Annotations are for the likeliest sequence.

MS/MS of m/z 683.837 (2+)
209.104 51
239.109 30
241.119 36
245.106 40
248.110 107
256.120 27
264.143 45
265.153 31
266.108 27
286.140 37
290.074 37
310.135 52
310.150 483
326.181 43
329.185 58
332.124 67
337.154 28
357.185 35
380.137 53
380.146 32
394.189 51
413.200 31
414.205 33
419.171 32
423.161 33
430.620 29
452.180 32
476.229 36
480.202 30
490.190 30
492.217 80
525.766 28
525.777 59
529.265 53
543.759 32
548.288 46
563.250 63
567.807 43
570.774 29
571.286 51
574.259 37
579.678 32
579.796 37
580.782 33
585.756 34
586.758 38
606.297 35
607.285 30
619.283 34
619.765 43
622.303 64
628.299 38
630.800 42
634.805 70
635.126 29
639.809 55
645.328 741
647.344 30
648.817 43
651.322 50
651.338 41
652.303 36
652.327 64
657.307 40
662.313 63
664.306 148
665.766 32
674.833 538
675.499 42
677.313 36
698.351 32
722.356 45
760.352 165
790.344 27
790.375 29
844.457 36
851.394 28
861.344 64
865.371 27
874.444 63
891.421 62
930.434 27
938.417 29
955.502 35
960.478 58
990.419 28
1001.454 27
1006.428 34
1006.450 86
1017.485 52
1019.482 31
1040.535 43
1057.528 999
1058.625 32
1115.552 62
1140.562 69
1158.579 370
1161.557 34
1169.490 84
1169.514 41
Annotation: 1057.528 y10 | 645.328 y6 | 674.833 p-H2O²⁺ | 310.150 b3 | 1158.579 y11 | 760.352 y7 | 1140.562 y11-H2O | 960.478 y9 | 639.809 y12-NH3²⁺ | 529.265 y10²⁺ | 571.286 y11-NH3²⁺ | 209.104 b2 | 548.288 y5 | 722.356 b7 | 628.299 y6-NH3 | 579.796 y11²⁺ | 286.140 internal TPS | 476.229 b5-H2O | 357.185 y3-NH3
Interpretation: AHTPSIDPSSQAR - confident, 99%
Modifications: none
Elemental formula: C56H91N19O21
Intensity explained: 53%
Backbone bonds with an ion: 6 of 12
Observed mass: 1365.659 Da
Order taken from the database: A1-H2, S5-I6, S9-R13

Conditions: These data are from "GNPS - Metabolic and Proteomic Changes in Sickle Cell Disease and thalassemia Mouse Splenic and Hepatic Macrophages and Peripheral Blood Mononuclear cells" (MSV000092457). Source organism: Mus musculus. The sample: material: spleen macrophages; health: beta-thalassemia; genotype: Hbbth3/+ (heterozygous beta1/beta2 globin deletion). Digest: trypsin. Source instrument: timsTOF Pro 2.